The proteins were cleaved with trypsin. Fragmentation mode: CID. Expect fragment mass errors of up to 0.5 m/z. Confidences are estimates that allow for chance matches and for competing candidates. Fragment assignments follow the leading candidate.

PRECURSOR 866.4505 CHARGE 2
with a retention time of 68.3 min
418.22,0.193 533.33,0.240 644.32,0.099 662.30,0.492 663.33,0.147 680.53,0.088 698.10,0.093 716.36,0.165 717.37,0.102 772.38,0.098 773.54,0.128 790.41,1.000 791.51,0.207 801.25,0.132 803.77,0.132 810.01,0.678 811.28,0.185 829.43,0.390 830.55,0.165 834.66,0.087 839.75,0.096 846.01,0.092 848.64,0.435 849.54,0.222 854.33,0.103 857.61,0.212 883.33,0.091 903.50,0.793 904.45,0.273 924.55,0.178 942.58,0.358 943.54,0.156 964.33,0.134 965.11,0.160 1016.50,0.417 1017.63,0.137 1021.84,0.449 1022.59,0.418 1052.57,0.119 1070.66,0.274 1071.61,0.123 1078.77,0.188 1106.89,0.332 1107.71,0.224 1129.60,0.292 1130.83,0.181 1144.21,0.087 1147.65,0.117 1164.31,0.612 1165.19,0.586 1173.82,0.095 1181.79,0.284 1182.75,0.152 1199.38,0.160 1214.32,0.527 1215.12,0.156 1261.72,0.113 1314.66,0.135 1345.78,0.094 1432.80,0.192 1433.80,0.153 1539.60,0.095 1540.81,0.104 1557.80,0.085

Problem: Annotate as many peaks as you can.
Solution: 418.22: y(4); 533.33: y(5) +D; 662.30: y(6) +E; 790.41: y(7) +Q; 903.50: y(8) +L; 1016.50: y(9) +L; 1129.60: y(10) +L; 1345.78: y(12) +SE; 1432.80: y(13) +S; 810.01: y(14) 2+ +W; 716.36: b(6); 829.43: b(7) +L; 942.58: b(8) +L; 1070.66: b(9) +Q; 1314.66: b(11) +ED; 1557.80: b(14) +GSV; 644.32: y(6)-H2O; 772.38: y(7)-H2O; 924.55: b(8)-H2O; 1052.57: b(9)-H2O; 1540.81: b(14)-NH3; 857.61: parent-H2O 2+; 663.33: y(6) iso1; 791.51: y(7) iso1; 830.55: b(7) iso1; 904.45: y(8) iso1; 943.54: b(8) iso1; 1017.63: y(9) iso1; 1071.61: b(9) iso1; 1433.80: y(13) iso1

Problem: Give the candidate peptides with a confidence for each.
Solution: LWSSELLLQEDGSVR 99%

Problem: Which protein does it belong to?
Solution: Diaminopimelate decarboxylase (SAMN02745229_00903, A0A1M5W4P7, Butyrivibrio fibrisolvens), residues 382 to 396.

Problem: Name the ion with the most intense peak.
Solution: The identity of the m/z 790.41 peak is y(7): the last 7 residues (QEDGSVR), charge 1+.

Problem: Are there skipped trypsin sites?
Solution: There are none.